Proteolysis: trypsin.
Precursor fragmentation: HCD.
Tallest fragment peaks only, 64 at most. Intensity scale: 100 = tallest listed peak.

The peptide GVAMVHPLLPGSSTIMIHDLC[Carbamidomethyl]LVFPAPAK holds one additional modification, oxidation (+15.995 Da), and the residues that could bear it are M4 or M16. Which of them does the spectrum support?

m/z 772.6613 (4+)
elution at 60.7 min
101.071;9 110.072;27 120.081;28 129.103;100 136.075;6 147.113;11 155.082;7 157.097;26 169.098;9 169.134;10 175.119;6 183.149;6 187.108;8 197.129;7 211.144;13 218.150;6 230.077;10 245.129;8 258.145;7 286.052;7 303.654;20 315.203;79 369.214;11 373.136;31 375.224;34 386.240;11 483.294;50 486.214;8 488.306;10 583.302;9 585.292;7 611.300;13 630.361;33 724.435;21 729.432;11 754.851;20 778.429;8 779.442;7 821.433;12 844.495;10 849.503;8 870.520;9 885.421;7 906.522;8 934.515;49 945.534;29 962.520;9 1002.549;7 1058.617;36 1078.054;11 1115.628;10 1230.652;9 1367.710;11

It is M4, and not M16, that fits b6 at 611.300, b8 at 821.433 and b9 at 934.515. The modification is on M4: GVAM[Oxidation]VHPLLPGSSTIMIHDLC[Carbamidomethyl]LVFPAPAK.

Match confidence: 0.99
Explained peaks: [(129.10, "a2"), (315.20, "y3"), (483.29, "y5"), (934.52, "b9"), (630.36, "y6"), (120.08, "imm(F)"), (110.07, "imm(H)"), (157.10, "b2"), (611.30, "b6"), (211.14, "internal-PL"), (821.43, "b8"), (147.11, "y1"), (1367.71, "y12"), (729.43, "y7"), (369.21, "y4-NH3"), (386.24, "y4"), (1115.63, "y10"), (870.52, "b9-CH4SO"), (169.10, "internal-PA"), (1230.65, "y11"), (583.30, "a6"), (906.52, "a9"), (245.13, "internal-FP"), (155.08, "internal-PG"), (1002.55, "y9"), (218.15, "y2"), (183.15, "internal-PL-CO")]